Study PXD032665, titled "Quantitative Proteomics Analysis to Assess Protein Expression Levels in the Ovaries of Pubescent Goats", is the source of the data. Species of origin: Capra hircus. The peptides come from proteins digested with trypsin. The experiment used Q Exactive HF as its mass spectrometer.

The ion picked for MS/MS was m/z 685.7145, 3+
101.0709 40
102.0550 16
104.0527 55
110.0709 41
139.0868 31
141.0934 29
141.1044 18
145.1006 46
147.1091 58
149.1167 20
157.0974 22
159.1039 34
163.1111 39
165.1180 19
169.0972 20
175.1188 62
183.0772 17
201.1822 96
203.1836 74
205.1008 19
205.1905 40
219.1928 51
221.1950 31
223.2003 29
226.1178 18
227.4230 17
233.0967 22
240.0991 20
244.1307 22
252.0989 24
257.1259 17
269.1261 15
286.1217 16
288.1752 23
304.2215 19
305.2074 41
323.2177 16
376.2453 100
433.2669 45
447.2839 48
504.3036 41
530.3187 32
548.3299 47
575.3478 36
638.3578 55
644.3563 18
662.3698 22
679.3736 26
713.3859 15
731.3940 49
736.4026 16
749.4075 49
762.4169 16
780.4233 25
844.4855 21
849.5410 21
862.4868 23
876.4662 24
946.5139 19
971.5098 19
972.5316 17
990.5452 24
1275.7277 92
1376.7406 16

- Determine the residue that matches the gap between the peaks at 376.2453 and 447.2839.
  The spacing comes out at 71.0386. That corresponds to alanine (A), residue mass 71.0371.

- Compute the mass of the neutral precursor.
  M = (m/z − 1.00728) × 3 = 2054.122 Da.

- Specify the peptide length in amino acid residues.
  Number of residues: 13.

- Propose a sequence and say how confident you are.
  (+304.21)-AATMTPAEEELK(+304.21)R (0.99)

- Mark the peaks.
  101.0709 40 unassigned
102.0550 16 imm(E)
104.0527 55 imm(M)
110.0709 41 unassigned
139.0868 31 unassigned
141.0934 29 unassigned
141.1044 18 unassigned
145.1006 46 unassigned
147.1091 58 unassigned
149.1167 20 unassigned
157.0974 22 unassigned
159.1039 34 unassigned
163.1111 39 unassigned
165.1180 19 unassigned
169.0972 20 unassigned
175.1188 62 y1
183.0772 17 unassigned
201.1822 96 unassigned
203.1836 74 unassigned
205.1008 19 unassigned
205.1905 40 unassigned
219.1928 51 unassigned
221.1950 31 unassigned
223.2003 29 unassigned
226.1178 18 unassigned
227.4230 17 unassigned
233.0967 22 unassigned
240.0991 20 unassigned
244.1307 22 unassigned
252.0989 24 unassigned
257.1259 17 unassigned
269.1261 15 unassigned
286.1217 16 unassigned
288.1752 23 unassigned
304.2215 19 unassigned
305.2074 41 unassigned
323.2177 16 unassigned
376.2453 100 b1
433.2669 45 unassigned
447.2839 48 b2
504.3036 41 unassigned
530.3187 32 b3-H2O
548.3299 47 b3
575.3478 36 unassigned
638.3578 55 y8^2
644.3563 18 unassigned
662.3698 22 unassigned
679.3736 26 b4
713.3859 15 unassigned
731.3940 49 unassigned
736.4026 16 unassigned
749.4075 49 unassigned
762.4169 16 b5-H2O
780.4233 25 b5
844.4855 21 unassigned
849.5410 21 y4
862.4868 23 unassigned
876.4662 24 unassigned
946.5139 19 unassigned
971.5098 19 unassigned
972.5316 17 unassigned
990.5452 24 unassigned
1275.7277 92 y8
1376.7406 16 y9

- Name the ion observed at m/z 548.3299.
  m/z: 548.3299 | Ion: b3 | Description: the first 3 residues (AAT), charge 1+

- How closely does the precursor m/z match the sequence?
  Referenced to the computed m/z of 685.7170, the error is -3.6 ppm.

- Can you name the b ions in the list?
  b1, b2, b3, b4 and b5.